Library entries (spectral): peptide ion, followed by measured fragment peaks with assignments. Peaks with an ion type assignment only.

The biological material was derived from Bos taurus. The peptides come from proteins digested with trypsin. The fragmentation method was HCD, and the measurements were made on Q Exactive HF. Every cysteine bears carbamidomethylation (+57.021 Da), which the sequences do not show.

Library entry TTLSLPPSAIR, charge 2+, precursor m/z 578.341
175.1200 (12.07) y1+
185.0925 (11.36) b2-H2O+
203.1025 (9.52) b2+
288.2016 (29.45) y2+
298.1782 (7.53) b3-H2O+
320.6927 (12.61) y6++
385.2096 (10.98) b4-H2O+
403.2243 (8.68) b4+
640.3798 (100.00) y6+
753.4597 (11.75) y7+
840.4952 (26.61) y8+
953.5770 (13.02) y9+
Probability: 0.99